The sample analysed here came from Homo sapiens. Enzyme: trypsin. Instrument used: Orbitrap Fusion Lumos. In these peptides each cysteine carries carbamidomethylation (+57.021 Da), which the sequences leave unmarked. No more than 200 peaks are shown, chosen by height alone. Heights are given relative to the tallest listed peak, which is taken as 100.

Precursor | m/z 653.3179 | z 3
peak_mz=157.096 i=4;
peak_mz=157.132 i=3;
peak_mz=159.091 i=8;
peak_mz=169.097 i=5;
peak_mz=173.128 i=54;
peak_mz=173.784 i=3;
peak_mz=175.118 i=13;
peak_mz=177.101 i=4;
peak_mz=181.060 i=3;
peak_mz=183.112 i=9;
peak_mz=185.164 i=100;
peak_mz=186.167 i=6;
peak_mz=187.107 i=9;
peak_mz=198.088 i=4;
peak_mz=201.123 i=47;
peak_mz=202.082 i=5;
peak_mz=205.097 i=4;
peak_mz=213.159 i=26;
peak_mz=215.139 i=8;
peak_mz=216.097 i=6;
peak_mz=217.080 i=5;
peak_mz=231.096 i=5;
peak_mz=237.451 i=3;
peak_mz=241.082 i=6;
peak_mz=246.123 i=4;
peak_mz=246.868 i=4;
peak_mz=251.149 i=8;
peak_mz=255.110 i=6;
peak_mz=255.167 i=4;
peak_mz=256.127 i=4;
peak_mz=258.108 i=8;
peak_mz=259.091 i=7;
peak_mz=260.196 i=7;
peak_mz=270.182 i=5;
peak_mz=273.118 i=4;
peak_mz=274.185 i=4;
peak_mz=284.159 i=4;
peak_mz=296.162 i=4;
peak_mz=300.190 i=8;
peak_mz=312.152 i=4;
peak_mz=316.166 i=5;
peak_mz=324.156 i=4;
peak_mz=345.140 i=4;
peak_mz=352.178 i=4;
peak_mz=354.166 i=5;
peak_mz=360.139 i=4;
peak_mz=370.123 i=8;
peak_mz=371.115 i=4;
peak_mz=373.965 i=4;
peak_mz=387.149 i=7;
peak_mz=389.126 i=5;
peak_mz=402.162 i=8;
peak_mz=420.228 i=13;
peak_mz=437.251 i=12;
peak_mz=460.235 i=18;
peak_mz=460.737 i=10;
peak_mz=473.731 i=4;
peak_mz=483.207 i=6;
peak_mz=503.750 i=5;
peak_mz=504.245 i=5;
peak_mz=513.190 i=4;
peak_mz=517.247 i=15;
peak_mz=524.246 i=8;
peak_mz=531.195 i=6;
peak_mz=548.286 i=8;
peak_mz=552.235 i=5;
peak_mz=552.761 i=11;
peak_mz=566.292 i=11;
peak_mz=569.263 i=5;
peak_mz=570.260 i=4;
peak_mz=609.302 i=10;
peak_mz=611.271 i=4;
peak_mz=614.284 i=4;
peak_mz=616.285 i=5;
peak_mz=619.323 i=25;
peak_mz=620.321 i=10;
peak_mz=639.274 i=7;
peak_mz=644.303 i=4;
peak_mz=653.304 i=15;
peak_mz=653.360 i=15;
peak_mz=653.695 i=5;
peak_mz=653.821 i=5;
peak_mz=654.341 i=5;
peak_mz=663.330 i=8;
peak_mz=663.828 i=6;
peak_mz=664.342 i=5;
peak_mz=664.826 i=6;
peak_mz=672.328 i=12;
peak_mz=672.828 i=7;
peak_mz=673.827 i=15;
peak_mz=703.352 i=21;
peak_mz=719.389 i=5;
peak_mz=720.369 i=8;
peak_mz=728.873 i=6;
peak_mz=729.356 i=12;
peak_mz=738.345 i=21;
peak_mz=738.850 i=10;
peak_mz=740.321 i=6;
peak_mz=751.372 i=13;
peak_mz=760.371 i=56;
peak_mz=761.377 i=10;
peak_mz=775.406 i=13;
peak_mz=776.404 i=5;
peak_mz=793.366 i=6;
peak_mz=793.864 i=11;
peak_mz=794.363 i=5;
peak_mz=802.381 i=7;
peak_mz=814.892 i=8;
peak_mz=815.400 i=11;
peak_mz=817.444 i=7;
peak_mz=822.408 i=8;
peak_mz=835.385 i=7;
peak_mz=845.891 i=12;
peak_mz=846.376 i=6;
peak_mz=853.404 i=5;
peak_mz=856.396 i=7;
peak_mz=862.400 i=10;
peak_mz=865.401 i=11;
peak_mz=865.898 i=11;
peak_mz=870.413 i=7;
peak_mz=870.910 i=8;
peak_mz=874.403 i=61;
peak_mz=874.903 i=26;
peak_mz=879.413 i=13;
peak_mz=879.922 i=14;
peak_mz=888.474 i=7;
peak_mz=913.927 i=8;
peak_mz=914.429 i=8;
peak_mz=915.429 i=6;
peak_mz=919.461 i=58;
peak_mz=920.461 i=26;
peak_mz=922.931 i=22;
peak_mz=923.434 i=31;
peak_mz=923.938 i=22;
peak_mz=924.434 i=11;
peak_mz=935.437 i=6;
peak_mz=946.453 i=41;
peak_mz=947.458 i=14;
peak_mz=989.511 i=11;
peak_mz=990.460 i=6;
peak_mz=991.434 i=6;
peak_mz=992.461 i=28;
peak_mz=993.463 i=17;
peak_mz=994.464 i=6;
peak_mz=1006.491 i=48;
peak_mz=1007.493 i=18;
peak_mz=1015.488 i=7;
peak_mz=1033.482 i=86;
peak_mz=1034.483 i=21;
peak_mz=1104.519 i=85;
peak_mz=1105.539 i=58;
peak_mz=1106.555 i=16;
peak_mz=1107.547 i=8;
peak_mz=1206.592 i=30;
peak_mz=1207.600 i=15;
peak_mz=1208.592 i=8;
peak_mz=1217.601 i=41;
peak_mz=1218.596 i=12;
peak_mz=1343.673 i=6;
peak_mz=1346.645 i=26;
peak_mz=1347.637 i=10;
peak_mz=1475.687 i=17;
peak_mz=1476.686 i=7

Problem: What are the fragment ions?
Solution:
  260.20 y2 +LK
  420.23 y3 +C
  548.29 y4 +Q
  619.32 y5 +A
  775.41 y7 +GV
  935.44 y8 +C
  992.46 y9 +G
  1105.54 y10 +L
  1206.59 y11 +T
  1343.67 y12 +H
  672.33 y12^2+
  728.87 y13^2+ +I
  814.89 y15^2+ +GD
  879.41 y16^2+ +E
  922.93 y17^2+ +S
  201.12 b2 +LS
  853.40 b8
  663.33 y12-H2O^2+
  720.37 y13-NH3^2+
  870.41 y16-H2O^2+
  870.91 y16-NH3^2+
  913.93 y17-H2O^2+
  183.11 b2-H2O
  312.15 b3-H2O
  835.39 b8-H2O
  173.13 a2
  389.13 int SEGD
  663.83 y12-H2O^2+ 13C
  672.83 y12^2+ 13C
  776.40 y7 13C
  815.40 y15^2+ 13C
  879.92 y16^2+ 13C
  914.43 y17-H2O^2+ 13C
  923.43 y17^2+ 13C
  923.94 y17^2+ 13C2
  924.43 y17^2+ 13C3
  993.46 y9 13C
  994.46 y9 13C2
  1207.60 y11 13C

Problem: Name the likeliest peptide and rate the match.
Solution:
- LSEGDIHTLGCGVAQCLK (confidence 0.99)

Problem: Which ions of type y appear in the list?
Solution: y2, y3, y4, y5, y7, y8, y9, y10, y11, y12, y13, y15, y16 and y17.

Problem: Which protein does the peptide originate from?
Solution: Integrin alpha-V (ITGAV, P06756), residues 894 to 911.

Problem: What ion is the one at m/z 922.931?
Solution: m/z 922.931 is due to y17^2+, that is, the last 17 residues (SEGDIHTLGCGVAQCLK), charge 2+.